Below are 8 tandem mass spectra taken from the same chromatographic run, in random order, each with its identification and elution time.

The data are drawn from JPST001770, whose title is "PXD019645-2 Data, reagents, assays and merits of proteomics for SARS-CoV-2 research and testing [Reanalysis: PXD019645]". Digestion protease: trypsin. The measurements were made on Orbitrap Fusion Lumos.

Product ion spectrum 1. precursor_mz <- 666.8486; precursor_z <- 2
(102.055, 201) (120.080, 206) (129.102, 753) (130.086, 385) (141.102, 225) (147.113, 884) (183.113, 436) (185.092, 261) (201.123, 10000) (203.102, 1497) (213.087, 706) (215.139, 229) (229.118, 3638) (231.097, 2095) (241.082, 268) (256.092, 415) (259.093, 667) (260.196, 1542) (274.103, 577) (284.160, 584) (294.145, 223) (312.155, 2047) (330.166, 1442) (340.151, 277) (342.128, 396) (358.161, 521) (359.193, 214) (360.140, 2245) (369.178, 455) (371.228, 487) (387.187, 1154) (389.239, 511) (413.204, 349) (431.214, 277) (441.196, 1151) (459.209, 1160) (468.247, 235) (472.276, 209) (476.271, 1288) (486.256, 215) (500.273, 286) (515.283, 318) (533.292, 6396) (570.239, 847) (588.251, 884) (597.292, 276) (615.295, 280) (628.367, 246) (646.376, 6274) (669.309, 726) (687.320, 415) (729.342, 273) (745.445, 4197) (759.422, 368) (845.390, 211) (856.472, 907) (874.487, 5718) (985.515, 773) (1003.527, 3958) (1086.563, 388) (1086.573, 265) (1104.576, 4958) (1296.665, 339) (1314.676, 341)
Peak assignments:
201.123 a2
533.292 y5
646.376 y6
874.487 y8
1104.576 y10
745.445 y7
1003.527 y9
229.118 b2
360.140 internal TEE
231.097 internal TE
312.155 b3-18
260.196 y2
203.102 internal TE-28
330.166 b3
476.271 y4
459.209 b4
387.187 internal IGSE
441.196 b4-18
856.472 y8-18
147.113 y1
588.251 b5
570.239 b5-18
985.515 y9-18
129.102 y1-18
669.309 b6-18
213.087 internal TE-18
259.093 internal EE
274.103 internal GSE
358.161 internal EEV
389.239 y3
371.228 y3-18
256.092 internal GSE-18
687.320 b6
342.128 internal TEE-18
1086.563 y10-18
130.086 y1-17
515.283 y5-18
340.151 internal EEV-18
431.214 a4
241.082 internal EE-18
628.367 y6-18
215.139 internal LT
102.055 E immonium
Peptide call: DLTEEVIGSELK
Assignment confidence: confident, 99%
Recorded at 13.5 min

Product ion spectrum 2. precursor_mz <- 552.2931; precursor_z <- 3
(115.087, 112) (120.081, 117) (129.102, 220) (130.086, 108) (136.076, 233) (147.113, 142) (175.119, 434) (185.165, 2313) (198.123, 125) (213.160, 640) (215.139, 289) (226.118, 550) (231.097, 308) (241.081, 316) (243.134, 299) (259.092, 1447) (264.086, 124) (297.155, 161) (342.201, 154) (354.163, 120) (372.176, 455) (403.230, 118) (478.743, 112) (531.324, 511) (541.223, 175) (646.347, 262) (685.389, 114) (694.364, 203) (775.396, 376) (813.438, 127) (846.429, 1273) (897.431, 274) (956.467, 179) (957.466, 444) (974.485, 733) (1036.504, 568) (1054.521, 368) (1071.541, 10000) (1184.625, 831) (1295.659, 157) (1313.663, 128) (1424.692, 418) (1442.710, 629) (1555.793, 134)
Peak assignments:
1071.541 y9
185.165 a2
259.092 internal EE
846.429 y7
1184.625 y10
974.485 y8
213.160 b2
1442.710 y12
226.118 internal PQ
531.324 y4
372.176 internal IEE
957.466 y8-17
175.119 y1
1424.692 y12-18
775.396 y6
1054.521 y9-17
241.081 internal EE-18
231.097 internal EE-28
243.134 internal IE
215.139 internal IE-28
646.347 y5
541.223 internal PQAED
297.155 internal PQA
1295.659 y11-18
342.201 b3
1555.793 y13
1313.663 y11
198.123 internal PQ-28
354.163 internal IEE-18
403.230 y3
478.743 y8-18^2
Peptide call: VIEEIPQAEDKLDR
Assignment confidence: confident, 99%
Recorded at 8.5 min

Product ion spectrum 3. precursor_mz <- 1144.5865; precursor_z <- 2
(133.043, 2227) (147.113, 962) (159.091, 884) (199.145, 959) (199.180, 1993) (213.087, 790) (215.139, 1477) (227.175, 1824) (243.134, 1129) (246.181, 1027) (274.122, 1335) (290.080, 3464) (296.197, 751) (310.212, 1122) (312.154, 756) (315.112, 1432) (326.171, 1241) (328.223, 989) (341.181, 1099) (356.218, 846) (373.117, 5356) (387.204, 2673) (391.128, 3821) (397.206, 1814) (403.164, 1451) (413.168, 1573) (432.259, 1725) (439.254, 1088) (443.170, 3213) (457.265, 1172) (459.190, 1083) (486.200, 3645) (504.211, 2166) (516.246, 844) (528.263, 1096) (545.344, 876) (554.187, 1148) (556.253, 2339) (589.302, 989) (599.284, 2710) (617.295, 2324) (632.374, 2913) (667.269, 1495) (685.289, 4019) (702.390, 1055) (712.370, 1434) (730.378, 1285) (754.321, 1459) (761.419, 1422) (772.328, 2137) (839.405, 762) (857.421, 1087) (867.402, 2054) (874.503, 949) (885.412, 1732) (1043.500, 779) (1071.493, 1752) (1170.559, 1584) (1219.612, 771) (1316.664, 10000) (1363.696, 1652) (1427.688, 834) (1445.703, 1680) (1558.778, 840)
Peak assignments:
1316.664 y11
373.117 internal C[Carbamidomethyl]ET-18
391.128 internal C[Carbamidomethyl]ET
443.170 internal PGC[Carbamidomethyl]Q
632.374 y5
599.284 b5-18
387.204 b3
556.253 internal PGC[Carbamidomethyl]QL
617.295 b5
133.043 C(cam) immonium
504.211 internal LC[Carbamidomethyl]ET
199.180 a2
227.175 b2
397.206 internal LEPG
432.259 y3
1445.703 y12
403.164 internal LC[Carbamidomethyl]E
712.370 b6-18
315.112 internal PGC[Carbamidomethyl]
761.419 y6
730.378 b6
457.265 internal ETLL
310.212 internal TLL-18
246.181 y2
328.223 internal TLL
589.302 a5
147.113 y1
874.503 y7
159.091 W immonium
545.344 y4
356.218 internal LLE
516.246 b4
1558.778 y13
1427.688 y12-18
1219.612 y10
Peptide call: LLC[Carbamidomethyl]ETLLEPGC[Carbamidomethyl]QLESLWVK
Assignment confidence: confident, 99%
Recorded at 16.6 min

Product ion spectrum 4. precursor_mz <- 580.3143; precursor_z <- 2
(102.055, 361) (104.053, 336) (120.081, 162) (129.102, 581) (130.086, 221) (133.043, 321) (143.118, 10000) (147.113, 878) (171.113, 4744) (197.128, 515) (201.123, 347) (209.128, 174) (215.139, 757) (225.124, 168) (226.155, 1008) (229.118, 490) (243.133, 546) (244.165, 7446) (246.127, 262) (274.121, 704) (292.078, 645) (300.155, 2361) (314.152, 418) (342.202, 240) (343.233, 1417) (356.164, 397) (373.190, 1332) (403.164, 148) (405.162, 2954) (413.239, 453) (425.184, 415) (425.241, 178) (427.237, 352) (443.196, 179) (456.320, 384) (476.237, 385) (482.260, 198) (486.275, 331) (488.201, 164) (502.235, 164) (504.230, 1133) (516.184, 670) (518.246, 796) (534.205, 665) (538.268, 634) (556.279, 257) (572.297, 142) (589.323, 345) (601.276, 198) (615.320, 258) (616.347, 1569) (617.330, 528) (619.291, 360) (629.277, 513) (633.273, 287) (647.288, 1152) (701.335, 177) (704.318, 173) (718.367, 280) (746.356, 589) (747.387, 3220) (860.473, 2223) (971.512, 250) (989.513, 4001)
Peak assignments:
143.118 a2
244.165 y2
171.113 b2
989.513 y8
747.387 y6
405.162 internal LMC[Carbamidomethyl]
300.155 b3
860.473 y7
616.347 y5
343.233 y3
373.190 internal C[Carbamidomethyl]LV
504.230 internal MC[Carbamidomethyl]LV
226.155 y2-18
147.113 y1
518.246 internal LMC[Carbamidomethyl]L
215.139 internal EL-28
274.121 internal C[Carbamidomethyl]L
534.205 internal ELMC[Carbamidomethyl]
292.078 internal MC[Carbamidomethyl]
129.102 y1-18
243.133 internal EL
197.128 internal VP
229.118 internal VE
413.239 b4
456.320 y4
102.055 E immonium
201.123 internal VE-28
104.053 M immonium
133.043 C(cam) immonium
246.127 internal C[Carbamidomethyl]L-28
971.512 y8-18
342.202 internal VEL
130.086 y1-17
225.124 internal EL-18
Peptide call: AVELMC[Carbamidomethyl]LVPK
Assignment confidence: confident, 99%
Recorded at 13.2 min

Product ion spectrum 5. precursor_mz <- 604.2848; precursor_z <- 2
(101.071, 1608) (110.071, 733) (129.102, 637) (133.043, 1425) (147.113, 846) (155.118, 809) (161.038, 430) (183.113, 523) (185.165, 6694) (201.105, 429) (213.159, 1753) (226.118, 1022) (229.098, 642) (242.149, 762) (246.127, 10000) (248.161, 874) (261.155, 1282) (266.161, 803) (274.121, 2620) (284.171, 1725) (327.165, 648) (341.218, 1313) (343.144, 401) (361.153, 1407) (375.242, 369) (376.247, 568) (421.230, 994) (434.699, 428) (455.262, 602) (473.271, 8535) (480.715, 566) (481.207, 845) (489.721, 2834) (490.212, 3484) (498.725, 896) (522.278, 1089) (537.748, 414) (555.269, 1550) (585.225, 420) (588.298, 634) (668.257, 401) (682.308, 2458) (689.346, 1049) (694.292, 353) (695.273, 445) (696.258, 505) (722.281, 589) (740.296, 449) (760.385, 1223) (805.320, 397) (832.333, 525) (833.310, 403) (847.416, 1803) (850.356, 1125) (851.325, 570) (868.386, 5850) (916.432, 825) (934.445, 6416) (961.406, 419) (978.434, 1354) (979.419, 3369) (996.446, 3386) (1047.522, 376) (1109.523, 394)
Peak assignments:
246.127 a2
473.271 y4
934.445 y9
274.121 b2
847.416 y8
101.071 Q immonium
133.043 a1
361.153 b3
760.385 y7
689.346 y6
248.161 y2
147.113 y1
916.432 y9-18
327.165 internal PQT
129.102 y1-18
588.298 y5
455.262 y4-18
343.144 b3-18
1047.522 y10
Peptide call: C[Carbamidomethyl]LSSATDPQTK
Assignment confidence: confident, 99%
Recorded at 4.3 min

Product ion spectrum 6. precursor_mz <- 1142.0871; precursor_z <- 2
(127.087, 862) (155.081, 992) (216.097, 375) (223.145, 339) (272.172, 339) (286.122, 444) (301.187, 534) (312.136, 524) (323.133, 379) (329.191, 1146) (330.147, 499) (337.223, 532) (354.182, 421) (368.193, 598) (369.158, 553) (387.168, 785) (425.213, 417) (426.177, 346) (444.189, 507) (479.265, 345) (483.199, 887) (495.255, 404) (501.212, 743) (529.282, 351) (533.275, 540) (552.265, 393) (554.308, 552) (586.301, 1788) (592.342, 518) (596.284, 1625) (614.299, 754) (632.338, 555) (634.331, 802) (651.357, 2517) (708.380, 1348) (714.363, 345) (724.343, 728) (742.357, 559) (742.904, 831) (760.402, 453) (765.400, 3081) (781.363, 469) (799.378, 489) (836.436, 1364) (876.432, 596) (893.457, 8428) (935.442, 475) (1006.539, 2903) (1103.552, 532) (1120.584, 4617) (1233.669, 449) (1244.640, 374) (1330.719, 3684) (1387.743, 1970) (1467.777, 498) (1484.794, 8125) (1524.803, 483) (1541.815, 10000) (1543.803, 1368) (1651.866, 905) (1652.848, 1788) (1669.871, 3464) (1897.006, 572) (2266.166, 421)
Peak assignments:
1541.815 y17
893.457 y10
1484.794 y16
1120.584 y12
1330.719 y14
1669.871 y18
765.400 y8
1006.539 y11
651.357 y6
1387.743 y15
586.301 a7
1652.848 y18-17
596.284 b7-18
836.436 y9
708.380 y7
329.191 y3
155.081 b2
483.199 b6-18
127.087 a2
742.904 y16^2
634.331 y6-17
387.168 b4
614.299 b7
501.212 b6
724.343 b8-18
876.432 y10-17
1897.006 y21
742.357 b8
369.158 b4-18
554.308 y5
1103.552 y12-17
312.136 internal PMT-18
592.342 internal PGPINI
444.189 b5
330.147 internal PMT
1467.777 y16-17
799.378 b9
1524.803 y17-17
935.442 b11-18
781.363 b9-18
1233.669 y13
286.122 b3
216.097 internal TGG
426.177 b5-18
714.363 a8
272.172 y2
Peptide call: GPMTGGIQGPGPINIGAGGPPQGPR
Assignment confidence: confident, 99%
Recorded at 12.0 min

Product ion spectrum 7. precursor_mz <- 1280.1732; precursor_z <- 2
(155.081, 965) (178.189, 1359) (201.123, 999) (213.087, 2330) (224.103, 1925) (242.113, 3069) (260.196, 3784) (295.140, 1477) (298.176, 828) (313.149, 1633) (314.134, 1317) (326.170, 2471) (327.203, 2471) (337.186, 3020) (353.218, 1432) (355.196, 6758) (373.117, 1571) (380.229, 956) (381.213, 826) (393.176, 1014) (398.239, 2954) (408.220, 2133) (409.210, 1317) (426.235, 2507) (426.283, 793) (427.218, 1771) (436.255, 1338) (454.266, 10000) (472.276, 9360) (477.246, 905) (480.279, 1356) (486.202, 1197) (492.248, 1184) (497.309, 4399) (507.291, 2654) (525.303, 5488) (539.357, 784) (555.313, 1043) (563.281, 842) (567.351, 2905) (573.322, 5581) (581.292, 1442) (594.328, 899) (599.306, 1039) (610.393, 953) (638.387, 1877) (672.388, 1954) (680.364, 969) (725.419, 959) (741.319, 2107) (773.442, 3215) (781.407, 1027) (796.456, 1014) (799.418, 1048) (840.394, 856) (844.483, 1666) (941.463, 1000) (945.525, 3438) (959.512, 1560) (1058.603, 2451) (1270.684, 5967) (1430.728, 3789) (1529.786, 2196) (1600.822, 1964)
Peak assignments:
454.266 y4-18
472.276 y4
355.196 internal PGSL
1270.684 y12
573.322 y5
525.303 b6
497.309 a6
1430.728 y13
260.196 y2
945.525 y9
773.442 y7
242.113 internal PGS
398.239 a5
567.351 internal PGSLVI
507.291 b6-18
426.235 b5
326.170 internal PDI
1058.603 y10
213.087 internal PD
1529.786 y14
408.220 b5-18
1600.822 y15
672.388 y6
224.103 internal PGS-18
638.387 b7
427.218 internal PDIT
844.483 y8
313.149 b4
373.117 internal C[Carbamidomethyl]PD
959.512 b10
295.140 b4-18
314.134 internal TPD
486.202 internal C[Carbamidomethyl]PDI
555.313 y5-18
599.306 internal PDITAT
393.176 internal SAYA
796.456 b9
201.123 internal SL
155.081 internal PG
725.419 b8
610.393 a7
298.176 internal VTP
Peptide call: APGSLVISAYAVC[Carbamidomethyl]PDITATVTPDLK
Assignment confidence: confident, 99%
Recorded at 16.1 min

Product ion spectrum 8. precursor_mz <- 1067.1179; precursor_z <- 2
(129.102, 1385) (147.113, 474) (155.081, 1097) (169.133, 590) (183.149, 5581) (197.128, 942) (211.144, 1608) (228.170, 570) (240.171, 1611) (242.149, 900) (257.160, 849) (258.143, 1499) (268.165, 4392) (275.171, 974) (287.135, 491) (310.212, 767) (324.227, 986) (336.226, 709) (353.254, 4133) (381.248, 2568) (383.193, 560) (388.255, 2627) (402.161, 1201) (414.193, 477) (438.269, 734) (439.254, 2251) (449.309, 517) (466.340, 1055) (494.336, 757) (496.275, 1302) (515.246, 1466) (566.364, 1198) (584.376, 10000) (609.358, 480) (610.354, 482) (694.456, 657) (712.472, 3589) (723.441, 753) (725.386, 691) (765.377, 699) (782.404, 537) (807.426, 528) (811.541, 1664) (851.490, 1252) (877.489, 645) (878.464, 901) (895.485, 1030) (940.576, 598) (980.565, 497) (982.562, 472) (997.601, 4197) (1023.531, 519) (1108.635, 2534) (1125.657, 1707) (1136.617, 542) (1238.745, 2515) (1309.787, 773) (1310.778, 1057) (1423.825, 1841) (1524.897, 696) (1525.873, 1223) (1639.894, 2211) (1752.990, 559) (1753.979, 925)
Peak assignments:
584.376 y5
183.149 internal PI-28
268.165 b3
997.601 y9
353.254 a4
712.472 y6
388.255 y3
381.248 b4
1108.635 y10-17
1238.745 y11
439.254 internal PILD
1639.894 y15
1423.825 y13
1125.657 y10
811.541 y7
240.171 a3
211.144 internal PI
258.143 y2-17
129.102 y1-18
402.161 internal DTNA
155.081 internal GP
466.340 a5
895.485 b9
324.227 internal PIL
275.171 y2
197.128 internal PV
1753.979 y16 13C
878.464 b9-17
242.149 internal LQ
257.160 y2-18
1309.787 y12
310.212 internal PVL
494.336 b5
438.269 internal PVLQ
877.489 b9-18
940.576 y8
169.133 internal PV-28
228.170 internal VK
1752.990 y16
1136.617 b11
807.426 b8-17
980.565 y9-17
287.135 internal TNA
609.358 b6
147.113 y1
Peptide call: IGPILDTNALQGEVKPVLQK
Assignment confidence: confident, 99%
Recorded at 12.9 min